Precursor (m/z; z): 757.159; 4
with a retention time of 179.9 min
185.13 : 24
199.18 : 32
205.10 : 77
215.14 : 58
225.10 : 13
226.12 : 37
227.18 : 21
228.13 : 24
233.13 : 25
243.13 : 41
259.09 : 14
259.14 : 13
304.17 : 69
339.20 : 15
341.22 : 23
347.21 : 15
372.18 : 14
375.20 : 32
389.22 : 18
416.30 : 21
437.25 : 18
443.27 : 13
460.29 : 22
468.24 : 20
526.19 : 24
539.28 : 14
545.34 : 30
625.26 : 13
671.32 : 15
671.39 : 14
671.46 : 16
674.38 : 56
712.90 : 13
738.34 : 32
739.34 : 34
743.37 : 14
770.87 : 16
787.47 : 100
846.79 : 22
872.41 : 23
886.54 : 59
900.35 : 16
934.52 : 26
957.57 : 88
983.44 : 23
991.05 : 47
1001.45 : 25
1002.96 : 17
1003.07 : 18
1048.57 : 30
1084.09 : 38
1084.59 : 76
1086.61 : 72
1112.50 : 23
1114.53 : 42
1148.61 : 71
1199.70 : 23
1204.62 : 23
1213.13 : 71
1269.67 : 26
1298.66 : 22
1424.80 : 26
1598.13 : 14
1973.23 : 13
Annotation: {"y3+": 416.30, "y4+": 545.34, "y5+": 674.38, "y6+": 787.47, "y7+": 886.54, "y8+": 957.57, "y9+": 1086.61, "y10+": 1199.70, "y12+": 1424.80, "y12++": 712.90, "y16++": 934.52, "y17++": 991.05, "y18++": 1048.57, "y19++": 1084.09, "y20++": 1148.61, "y21++": 1213.13, "y22++": 1269.67, "y22+++": 846.79, "b2+": 205.10, "b3+": 304.17, "b4+": 375.20, "y21-NH3++": 1204.62, "a4+": 347.21, "internal AL": 185.13, "internal LI-CO": 199.18, "internal IE-CO": 215.14, "internal PQ": 226.12, "internal LI": 227.18, "internal GVA": 228.13, "internal IE": 243.13, "internal EE": 259.09, "internal PQL": 339.20, "internal GVAL": 341.22, "internal IEE": 372.18, "internal EPQL": 468.24, "internal PQLEA": 539.28, "y19++ 13C": 1084.59}
Putative peptide: FGVALIEEADLSRAEPQLEAVIEEIKR (confidence 99%)
Modifications: none; Calculated monoisotopic mass: 3024.6132 Da; Share of listed intensity explained: 73%; Bond coverage: 19 of 26

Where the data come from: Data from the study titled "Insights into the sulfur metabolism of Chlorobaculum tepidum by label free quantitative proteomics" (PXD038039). Species: Chlorobaculum tepidum TLS. Sample details: material: whole cell lysate; time: 40 hours post incubation. For digestion, trypsin was used. MS/MS fragmentation: HCD.